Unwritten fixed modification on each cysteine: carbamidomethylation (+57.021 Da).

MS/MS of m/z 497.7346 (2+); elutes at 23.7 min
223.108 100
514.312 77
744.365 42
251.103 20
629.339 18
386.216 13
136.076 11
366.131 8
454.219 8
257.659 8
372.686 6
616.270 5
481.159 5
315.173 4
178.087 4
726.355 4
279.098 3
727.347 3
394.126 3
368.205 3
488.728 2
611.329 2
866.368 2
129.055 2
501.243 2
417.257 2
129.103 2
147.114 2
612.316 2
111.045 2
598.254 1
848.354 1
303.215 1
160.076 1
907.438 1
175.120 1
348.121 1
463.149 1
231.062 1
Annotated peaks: 147.114 = y1 +K, 303.215 = y2 +R, 417.257 = y3 +N, 514.312 = y4 +P, 257.659 = y4^2, 629.339 = y5 +D, 315.173 = y5^2, 744.365 = y6 +D, 372.686 = y6^2, 907.438 = y7 +Y, 454.219 = y7^2, 251.103 = b2 +SY, 366.131 = b3 +D, 481.159 = b4 +D, 848.354 = b7 +PNR, 129.103 = y1-H2O, 611.329 = y5-H2O, 612.316 = y5-NH3, 726.355 = y6-H2O, 348.121 = b3-H2O, 463.149 = b4-H2O, 223.108 = a2, 488.728 = precursor-H2O^2, 231.062 = internal-DD, 279.098 = internal-YD, 368.205 = internal-PNR, 394.126 = internal-YDD, 136.076 = immonium Y
Assignment: SYDDPNRK - very strong
Precursor mass error: +3.1 ppm; Cleavages seen: 7 of 7; From protein: Intraflagellar transport protein 70A (IFT70A, Q86WT1); Neutral mass: 993.455 Da; Stretches of unproven order: none

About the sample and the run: Sample from Homo sapiens. Precursor fragmentation: HCD.